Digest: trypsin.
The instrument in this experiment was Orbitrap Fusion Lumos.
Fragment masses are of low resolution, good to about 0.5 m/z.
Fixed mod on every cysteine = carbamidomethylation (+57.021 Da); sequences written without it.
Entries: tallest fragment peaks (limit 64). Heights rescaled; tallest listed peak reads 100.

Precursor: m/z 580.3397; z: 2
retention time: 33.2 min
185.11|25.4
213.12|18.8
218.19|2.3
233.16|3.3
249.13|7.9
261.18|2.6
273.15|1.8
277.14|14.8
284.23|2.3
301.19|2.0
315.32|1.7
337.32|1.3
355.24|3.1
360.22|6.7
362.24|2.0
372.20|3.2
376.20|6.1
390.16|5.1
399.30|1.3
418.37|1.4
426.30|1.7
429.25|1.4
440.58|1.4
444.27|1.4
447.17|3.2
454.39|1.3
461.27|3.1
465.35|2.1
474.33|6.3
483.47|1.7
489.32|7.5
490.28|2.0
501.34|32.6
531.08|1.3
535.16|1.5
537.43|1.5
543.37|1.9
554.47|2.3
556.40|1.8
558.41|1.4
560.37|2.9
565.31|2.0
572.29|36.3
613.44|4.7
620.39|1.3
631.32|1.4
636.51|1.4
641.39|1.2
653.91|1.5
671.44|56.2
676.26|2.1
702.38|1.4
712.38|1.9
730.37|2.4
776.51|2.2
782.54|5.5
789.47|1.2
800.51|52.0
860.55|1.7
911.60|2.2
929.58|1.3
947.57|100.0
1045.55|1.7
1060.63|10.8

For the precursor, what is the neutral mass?
It is 1158.665 Da, since (m/z − 1.00728) × 2 gives that value.

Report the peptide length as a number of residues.
Number of residues: 11.

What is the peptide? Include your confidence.
VLFEVAPSVAK
Confidence: secure

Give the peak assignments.
218.19: y2, 501.34: y5, 572.29: y6, 671.44: y7, 800.51: y8, 947.57: y9, 474.33: y9++, 1060.63: y10, 213.12: b2, 360.22: b3, 489.32: b4, 554.47: y6-H2O, 782.54: y8-H2O, 465.35: y9-H2O++, 185.11: a2, 461.27: a4, 560.37: a5, 490.28: b4 isotope